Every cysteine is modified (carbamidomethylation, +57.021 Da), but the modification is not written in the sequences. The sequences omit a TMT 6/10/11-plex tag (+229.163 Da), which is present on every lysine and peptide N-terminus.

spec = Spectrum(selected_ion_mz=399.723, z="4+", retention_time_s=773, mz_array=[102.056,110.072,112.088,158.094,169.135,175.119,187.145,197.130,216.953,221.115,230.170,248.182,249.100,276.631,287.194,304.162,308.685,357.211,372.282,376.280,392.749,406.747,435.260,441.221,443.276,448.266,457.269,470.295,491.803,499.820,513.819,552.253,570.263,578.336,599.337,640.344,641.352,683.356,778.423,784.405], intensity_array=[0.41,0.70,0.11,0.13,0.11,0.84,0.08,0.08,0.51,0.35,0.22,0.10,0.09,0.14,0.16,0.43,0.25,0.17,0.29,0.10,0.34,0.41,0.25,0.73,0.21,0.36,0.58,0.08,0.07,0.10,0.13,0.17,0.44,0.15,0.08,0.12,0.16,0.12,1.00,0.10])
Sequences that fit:
#1 RTEPVTLEHER (99%)
Mods: only the fixed ones; Elemental formula: C65[13C]4H115N20[15N]O22; Theoretical neutral mass: 1594.8630 Da; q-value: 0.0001; Neutral mass: 1594.863 Da
Explained peaks: {"102.056": "imm E", "110.072": "imm H", "112.088": "imm R-NH3", "158.094": "y1-NH3", "169.135": "int PV-CO", "175.119": "y1", "197.130": "int PV", "221.115": "y3(2+)", "230.170": "whole tag", "276.631": "y4-H2O(2+)", "304.162": "y2", "308.685": "b3(2+)", "357.211": "b4(2+)", "406.747": "b5(2+)", "441.221": "y3", "448.266": "b6-H2O(2+)", "457.269": "b6(2+)", "470.295": "b2-NH3", "513.819": "b7(2+)", "552.253": "y4-H2O", "570.263": "y4", "578.336": "b8(2+)", "599.337": "b3-NH3", "683.356": "y5", "784.405": "y6"}

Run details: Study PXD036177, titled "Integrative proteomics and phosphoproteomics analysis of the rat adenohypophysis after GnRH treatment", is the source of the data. Species sampled: Rattus norvegicus. Sample details: material: adenohypophysis; multiplexed conditions: negative control and GnRH (gonadorelin) treated. Digestion of the proteins employed trypsin. Acquisition: HCD on Q Exactive HF.